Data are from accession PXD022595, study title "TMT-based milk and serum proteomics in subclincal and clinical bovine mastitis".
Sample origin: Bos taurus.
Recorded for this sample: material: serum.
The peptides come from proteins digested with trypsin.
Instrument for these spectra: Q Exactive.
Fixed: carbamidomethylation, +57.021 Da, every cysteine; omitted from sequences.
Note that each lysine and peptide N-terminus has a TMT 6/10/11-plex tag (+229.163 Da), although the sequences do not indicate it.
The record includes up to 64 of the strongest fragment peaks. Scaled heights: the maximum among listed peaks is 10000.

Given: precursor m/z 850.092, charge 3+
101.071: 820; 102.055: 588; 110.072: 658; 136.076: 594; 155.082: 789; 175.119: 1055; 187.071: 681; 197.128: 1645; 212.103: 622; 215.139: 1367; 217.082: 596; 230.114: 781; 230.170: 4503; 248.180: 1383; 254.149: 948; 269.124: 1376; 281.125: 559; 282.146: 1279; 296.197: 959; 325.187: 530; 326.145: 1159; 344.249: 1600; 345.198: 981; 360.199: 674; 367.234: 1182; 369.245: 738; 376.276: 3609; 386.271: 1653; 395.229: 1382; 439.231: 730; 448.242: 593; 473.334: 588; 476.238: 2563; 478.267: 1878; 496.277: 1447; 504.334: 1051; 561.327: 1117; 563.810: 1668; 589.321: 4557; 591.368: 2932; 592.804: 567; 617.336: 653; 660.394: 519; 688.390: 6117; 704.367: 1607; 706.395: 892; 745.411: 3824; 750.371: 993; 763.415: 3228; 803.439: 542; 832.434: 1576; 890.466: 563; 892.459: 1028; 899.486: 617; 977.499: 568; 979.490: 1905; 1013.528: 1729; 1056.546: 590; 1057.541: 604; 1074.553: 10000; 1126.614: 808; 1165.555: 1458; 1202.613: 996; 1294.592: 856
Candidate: DMIVGPGNLQEGESEGDSQK
Estimated confidence: confident
Modified residues: only the fixed ones | Elemental formula: C100[13C]8H176N26[15N]2O40S | Matched intensity: 56% | Precursor neutral mass: 2547.254 Da
Marked peaks:
Imm-Q: 101.071
Imm-E: 102.055
internal GP: 155.082
internal EG: 187.071
internal GPG: 212.103
internal ES: 217.082
cleaved tag: 230.170
internal VGP: 254.149
internal PGN: 269.124
internal GPGN: 326.145
b1: 345.198
internal IVGP: 367.234
y1: 376.276
a2: 448.242
b2: 476.238
y2: 504.334
a3: 561.327
b3: 589.321
y3: 591.368
a4: 660.394
b4: 688.390
y4: 706.395
b5: 745.411
y5: 763.415
y6: 892.459
b7: 899.486
y7: 979.490
b8: 1013.528
b9: 1126.614
y9: 1165.555
y10: 1294.592